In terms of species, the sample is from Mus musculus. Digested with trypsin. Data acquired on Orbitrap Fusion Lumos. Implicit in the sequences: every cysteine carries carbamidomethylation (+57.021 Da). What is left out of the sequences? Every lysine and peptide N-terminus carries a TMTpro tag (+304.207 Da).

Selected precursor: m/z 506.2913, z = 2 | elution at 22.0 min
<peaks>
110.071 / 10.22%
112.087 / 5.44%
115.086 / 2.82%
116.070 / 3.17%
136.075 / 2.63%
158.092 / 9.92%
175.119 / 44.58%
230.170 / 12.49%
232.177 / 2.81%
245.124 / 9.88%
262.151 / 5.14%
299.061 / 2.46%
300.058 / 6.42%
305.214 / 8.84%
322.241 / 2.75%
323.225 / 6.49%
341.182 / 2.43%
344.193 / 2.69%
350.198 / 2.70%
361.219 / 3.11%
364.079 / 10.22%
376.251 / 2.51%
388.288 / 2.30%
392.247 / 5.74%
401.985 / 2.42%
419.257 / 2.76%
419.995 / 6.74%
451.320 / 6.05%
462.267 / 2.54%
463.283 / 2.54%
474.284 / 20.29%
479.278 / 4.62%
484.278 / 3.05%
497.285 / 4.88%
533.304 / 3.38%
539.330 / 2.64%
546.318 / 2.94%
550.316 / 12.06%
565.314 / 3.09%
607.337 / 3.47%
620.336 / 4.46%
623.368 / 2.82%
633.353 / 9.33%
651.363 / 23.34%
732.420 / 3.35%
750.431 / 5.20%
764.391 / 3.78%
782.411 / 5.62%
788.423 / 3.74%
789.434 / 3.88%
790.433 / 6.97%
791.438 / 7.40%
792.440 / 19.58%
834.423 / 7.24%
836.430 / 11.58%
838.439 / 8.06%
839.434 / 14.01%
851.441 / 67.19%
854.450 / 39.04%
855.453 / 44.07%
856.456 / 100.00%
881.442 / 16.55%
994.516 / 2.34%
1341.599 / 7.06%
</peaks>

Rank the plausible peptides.
SSATVSR
Probability correct: 99%

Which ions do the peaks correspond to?
y1+ 175.119 | y2+ 262.151 | y3+ 361.219 | y4+ 462.267 | y5+ 533.304 | y6+ 620.336 | b1+ 392.247 | b2+ 479.278 | b3+ 550.316 | b4+ 651.363 | b5+ 750.431 | y1-NH3+ 158.092 | y2-NH3+ 245.124 | y3-NH3+ 344.193 | b4-H2O+ 633.353 | b5-H2O+ 732.420 | a4+ 623.368 | prec-H2O++ 497.285 | immonium R-NH3 112.087 | cleaved tag 305.214

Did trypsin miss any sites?
None present.

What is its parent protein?
Sorting nexin (Snx18, Q8C788), residues 212 to 218.